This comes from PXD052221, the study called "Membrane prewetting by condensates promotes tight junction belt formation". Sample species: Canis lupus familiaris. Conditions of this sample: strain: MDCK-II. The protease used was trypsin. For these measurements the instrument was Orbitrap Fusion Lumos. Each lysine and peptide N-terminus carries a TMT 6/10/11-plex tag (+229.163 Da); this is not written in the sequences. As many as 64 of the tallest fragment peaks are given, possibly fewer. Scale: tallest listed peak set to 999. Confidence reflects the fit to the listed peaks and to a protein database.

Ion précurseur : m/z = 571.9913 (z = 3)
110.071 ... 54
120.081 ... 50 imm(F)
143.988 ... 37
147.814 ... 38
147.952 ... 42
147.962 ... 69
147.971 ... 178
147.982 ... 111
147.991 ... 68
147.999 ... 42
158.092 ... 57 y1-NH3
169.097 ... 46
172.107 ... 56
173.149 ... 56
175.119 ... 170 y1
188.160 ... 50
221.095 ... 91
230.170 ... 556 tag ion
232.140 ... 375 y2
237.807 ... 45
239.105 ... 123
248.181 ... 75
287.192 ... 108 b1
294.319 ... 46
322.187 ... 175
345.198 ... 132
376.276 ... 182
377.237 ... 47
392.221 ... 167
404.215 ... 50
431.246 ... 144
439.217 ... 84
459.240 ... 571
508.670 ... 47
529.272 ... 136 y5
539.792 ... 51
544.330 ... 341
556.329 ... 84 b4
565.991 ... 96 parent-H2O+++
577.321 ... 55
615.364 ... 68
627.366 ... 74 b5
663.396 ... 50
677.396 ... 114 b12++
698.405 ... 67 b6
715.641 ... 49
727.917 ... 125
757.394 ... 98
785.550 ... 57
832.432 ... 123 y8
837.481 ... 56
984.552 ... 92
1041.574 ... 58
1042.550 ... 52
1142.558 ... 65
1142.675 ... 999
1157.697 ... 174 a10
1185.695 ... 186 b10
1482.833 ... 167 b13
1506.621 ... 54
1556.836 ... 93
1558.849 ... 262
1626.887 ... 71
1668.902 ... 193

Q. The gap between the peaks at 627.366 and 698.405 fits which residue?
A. The residue matching the gap of 71.039 is alanine (A), residue mass 71.037.

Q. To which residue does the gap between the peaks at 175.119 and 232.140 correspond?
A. The difference is 57.021, which corresponds to glycine (G), residue mass 57.021.

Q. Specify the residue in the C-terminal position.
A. Arginine (R)

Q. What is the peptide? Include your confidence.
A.
  GPTAAAR(me2)FGVPAEGR	fairly high, 85%

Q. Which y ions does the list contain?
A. y1, y2, y5 and y8.

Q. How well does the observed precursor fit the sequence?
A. Calculated m/z: 571.9914; error: -0.2 ppm.